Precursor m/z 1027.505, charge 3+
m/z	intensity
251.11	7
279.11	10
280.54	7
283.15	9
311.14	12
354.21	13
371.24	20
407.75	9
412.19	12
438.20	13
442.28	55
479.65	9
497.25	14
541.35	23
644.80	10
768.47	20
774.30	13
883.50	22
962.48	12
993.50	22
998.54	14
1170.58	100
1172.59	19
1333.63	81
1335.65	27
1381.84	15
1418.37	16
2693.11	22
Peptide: YFTPPQDLNTQVLMVYGDDDNIVAPVR
How sure: high
Alternatives: none
Modifications: none; Explained intensity: 65%; Backbone bonds with an ion: 11 of 26; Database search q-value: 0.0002; Species: Candida albicans; Precursor neutral mass: 3079.493 Da
Peak assignments:
1170.58  y11
1333.63  y12
442.28  y4
541.35  y5
883.50  y8
371.24  y3
768.47  y7
998.54  y9
354.21  y3-NH3
311.14  b2
962.48  b8
412.19  b3
283.15  a2

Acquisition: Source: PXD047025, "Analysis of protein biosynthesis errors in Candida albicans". Sample organism: Candida albicans. Sample details: strain: T0; genotype: wild type; material: cells; medium: YPD; time: exponential phase (OD 1.0-1.5). Protease for the digest: trypsin. Acquired on Q Exactive.